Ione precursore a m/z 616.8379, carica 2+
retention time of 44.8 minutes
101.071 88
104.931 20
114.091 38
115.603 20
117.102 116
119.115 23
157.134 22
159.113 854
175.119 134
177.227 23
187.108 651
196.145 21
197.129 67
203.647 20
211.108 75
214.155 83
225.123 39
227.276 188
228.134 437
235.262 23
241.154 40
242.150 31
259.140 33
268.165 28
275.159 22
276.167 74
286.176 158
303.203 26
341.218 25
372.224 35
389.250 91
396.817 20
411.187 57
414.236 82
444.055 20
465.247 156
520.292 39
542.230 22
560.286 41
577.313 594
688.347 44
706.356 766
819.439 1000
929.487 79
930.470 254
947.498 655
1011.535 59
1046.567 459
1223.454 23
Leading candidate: SVVQIEGMLTR (confident, 99%)
Modified residues: none
Calculated monoisotopic mass: 1231.6595 Da
Mass error: +1.5 ppm
Intensity explained: 88%
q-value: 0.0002
Cleavage: one end was not made by the enzyme
Assigned peaks:
ion	m/z
immonium Q	101.071
a_2	159.113
y_1	175.119
b_2	187.108
int QI-CO	214.155
int VQ	228.134
int QI	242.150
y_2-NH3	259.140
b_3-H2O	268.165
y_2	276.167
b_3	286.176
int VQI	341.218
y_3-NH3	372.224
y_3	389.250
b_4	414.236
y_8-H2O(2+)	465.247
y_4	520.292
y_5-NH3	560.286
y_5	577.313
y_6-H2O	688.347
y_6	706.356
y_7	819.439
y_8-H2O	929.487
y_8-NH3	930.470
y_8	947.498
y_9	1046.567

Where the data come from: Enzymatic digestion was performed using trypsin. Ions fragmented via HCD.